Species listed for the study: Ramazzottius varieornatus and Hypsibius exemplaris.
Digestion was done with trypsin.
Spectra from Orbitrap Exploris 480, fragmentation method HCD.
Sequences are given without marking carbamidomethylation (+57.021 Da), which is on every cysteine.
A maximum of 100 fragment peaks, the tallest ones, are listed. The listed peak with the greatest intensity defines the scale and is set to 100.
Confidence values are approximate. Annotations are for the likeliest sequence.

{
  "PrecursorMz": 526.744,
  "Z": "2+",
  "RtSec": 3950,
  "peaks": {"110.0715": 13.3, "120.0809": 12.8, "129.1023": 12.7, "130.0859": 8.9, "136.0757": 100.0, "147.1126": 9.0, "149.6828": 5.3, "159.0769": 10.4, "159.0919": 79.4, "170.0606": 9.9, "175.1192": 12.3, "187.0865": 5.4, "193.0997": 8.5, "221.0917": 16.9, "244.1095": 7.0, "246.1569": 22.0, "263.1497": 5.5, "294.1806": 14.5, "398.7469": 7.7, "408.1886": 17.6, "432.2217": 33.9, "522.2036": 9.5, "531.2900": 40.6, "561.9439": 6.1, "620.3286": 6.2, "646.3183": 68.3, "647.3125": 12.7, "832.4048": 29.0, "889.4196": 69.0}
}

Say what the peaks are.
175.12 -> y1, 246.16 -> y2, 432.22 -> y4, 531.29 -> y5, 646.32 -> y6, 832.40 -> y7, 889.42 -> y8, 221.09 -> b2, 522.20 -> b4, 408.19 -> y7-NH3^2, 193.10 -> a2, 244.11 -> int GW, 136.08 -> imm(Y), 159.09 -> imm(W)

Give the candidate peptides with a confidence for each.
YGWDVGEAR
Reliability: near certain
Also possible: none in contention

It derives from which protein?
Elongation factor 2 (BV898_00862, A0A1W0XCE6, Hypsibius exemplaris), residues 627 to 635.